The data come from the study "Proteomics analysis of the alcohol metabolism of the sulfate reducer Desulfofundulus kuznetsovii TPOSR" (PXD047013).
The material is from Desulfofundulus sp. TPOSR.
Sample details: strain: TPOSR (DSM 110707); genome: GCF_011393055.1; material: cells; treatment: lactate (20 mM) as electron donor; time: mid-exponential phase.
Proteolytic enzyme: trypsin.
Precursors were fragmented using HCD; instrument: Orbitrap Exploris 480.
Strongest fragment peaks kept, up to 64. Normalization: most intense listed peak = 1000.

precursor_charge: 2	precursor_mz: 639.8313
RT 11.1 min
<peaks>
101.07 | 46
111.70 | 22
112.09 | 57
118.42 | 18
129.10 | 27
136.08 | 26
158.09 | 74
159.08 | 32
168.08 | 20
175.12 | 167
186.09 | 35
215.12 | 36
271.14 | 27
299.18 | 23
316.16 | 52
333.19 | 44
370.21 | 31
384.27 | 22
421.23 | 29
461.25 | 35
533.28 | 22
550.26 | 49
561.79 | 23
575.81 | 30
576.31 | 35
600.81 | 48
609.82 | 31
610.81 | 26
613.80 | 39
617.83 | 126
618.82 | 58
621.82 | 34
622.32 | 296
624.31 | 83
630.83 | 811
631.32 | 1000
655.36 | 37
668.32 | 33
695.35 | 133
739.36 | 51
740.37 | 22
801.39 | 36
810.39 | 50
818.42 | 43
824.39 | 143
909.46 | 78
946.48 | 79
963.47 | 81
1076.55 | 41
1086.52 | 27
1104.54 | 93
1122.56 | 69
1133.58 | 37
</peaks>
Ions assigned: y1+ (175.12); y3+ (333.19); y4+ (461.25); y5+ (624.31); y6+ (695.35); y7+ (824.39); y10++ (575.81); b2+ (186.09); b3+ (299.18); b6+ (655.36); b7+ (818.42); b8+ (946.48); b10+ (1104.54); y2-NH3+ (215.12); y3-NH3+ (316.16); y8-NH3+ (963.47); y9-NH3+ (1076.55); y10-NH3+ (1133.58); b2-H2O+ (168.08); b7-NH3+ (801.39); a1+ (101.07); a2+ (158.09); p-H2O++ (630.83); p-NH3++ (631.32); int TG (159.08); R-NH3 immonium (112.09); Y immonium (136.08); y10++ iso1 (576.31)
Candidate peptides:
1. QGIREAYQTGR (confidence 0.99)
Modified residues: none
Chemical formula: C53H87N19O18
Share of listed intensity explained: 73%
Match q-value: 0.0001
From protein: DNA gyrase subunit A (gyrA, A0A1M6D0Y0)
Residues: 228-238
Observed mass: 1277.648 Da